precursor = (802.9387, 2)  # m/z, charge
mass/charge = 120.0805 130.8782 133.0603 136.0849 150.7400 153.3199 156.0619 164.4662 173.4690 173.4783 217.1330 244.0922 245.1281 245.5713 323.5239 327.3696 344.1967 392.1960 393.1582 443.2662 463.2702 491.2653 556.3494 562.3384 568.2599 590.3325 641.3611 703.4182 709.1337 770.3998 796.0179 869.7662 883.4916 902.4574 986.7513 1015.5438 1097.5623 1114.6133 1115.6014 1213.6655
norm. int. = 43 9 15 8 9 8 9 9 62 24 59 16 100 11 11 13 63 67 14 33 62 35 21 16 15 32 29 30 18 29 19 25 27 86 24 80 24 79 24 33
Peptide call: FPFVVLGNKIDLEN
Certainty: fairly high, 90%
Other contenders: nothing close
Modifications: none; Calculated mass: 1603.8610 Da; Explained intensity: 67%; Cleavages seen: 6 of 13; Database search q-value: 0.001; Observed mass: 1603.863 Da; Order taken from the database: F1-P2, G7-E13
Identified fragments:
245.1281,b2+
902.4574,y8+
1015.5438,y9+
1114.6133,y10+
392.1960,b3+
344.1967,internal PFV
463.2702,a4+
217.1330,a2+
120.0805,imm F
491.2653,b4+
1213.6655,y11+
443.2662,internal PFVV
590.3325,b5+
703.4182,b6+
556.3494,internal PFVVL
562.3384,a5+
244.0922,y2-H2O+
133.0603,y1+

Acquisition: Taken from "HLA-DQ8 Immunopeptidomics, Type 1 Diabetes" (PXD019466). Derived from Homo sapiens. Sample conditions: material: B lymphoblastoid cells (EBV-transformed), HLA-DQ8 immunopurified peptides; extract: anti-HLA-DQ immunoaffinity, acid elution. The experiment did not involve protease digestion of the sample. Acquisition was done on Orbitrap Fusion.